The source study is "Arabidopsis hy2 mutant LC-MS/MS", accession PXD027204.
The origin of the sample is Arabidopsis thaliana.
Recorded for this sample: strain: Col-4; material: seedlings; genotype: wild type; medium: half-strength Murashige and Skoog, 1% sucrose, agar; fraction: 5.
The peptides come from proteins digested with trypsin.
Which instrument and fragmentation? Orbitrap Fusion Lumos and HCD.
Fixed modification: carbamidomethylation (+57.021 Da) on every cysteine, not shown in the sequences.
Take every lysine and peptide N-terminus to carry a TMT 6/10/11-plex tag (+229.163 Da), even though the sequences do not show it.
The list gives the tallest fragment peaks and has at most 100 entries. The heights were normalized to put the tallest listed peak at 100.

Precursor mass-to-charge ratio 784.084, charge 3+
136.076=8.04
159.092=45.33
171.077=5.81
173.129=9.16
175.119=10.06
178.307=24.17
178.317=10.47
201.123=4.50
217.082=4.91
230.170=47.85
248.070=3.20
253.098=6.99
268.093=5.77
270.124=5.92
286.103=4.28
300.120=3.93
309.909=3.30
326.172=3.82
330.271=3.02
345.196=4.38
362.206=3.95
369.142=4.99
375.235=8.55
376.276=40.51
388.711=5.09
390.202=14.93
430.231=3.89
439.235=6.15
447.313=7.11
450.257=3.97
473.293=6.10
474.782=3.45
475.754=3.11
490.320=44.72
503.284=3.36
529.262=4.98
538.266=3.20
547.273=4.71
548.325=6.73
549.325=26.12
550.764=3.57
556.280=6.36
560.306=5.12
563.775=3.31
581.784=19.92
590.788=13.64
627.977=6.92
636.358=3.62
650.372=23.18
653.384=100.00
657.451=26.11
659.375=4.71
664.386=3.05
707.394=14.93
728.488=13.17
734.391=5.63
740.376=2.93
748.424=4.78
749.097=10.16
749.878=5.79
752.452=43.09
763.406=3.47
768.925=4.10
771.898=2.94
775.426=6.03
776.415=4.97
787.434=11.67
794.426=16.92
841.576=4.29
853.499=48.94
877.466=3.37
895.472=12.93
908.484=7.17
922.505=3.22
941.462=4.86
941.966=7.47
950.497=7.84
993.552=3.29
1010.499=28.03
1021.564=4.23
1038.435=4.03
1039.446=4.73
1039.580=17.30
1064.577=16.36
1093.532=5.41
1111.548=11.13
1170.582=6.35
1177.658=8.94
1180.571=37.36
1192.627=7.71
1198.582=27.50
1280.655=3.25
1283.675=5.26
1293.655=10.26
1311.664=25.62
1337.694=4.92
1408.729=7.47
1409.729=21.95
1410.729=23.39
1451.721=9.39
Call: GYVTGSTDTSLWTVYNK, 99%
Chemical formula: C101[13C]8H166N22[15N]2O33; Bond coverage: 15 of 16; Neutral mass: 2349.230 Da; Residues whose order the peaks leave open: G1-Y2
Peak labels: {"y1 +K": 376.28, "y2 +N": 490.32, "y3 +Y": 653.38, "y4 +V": 752.45, "y5 +T": 853.50, "y6 +W": 1039.58, "b2 +GY": 450.26, "b3 +V": 549.33, "b4 +T": 650.37, "b5 +G": 707.39, "b6 +S": 794.43, "b7 +T": 895.47, "b8 +D": 1010.50, "b9 +T": 1111.55, "b10 +S": 1198.58, "b11 +L": 1311.66, "y2-NH3": 473.29, "y3-NH3": 636.36, "y6-H2O": 1021.56, "b6-H2O": 776.42, "b7-H2O": 877.47, "b9-H2O": 1093.53, "b10-H2O": 1180.57, "b11-H2O": 1293.66, "a10": 1170.58, "a11": 1283.68, "int(VT-CO)": 173.13, "int(VT)": 201.12, "int(TD)": 217.08, "imm. Y": 136.08, "imm. W": 159.09, "intact tag": 230.17}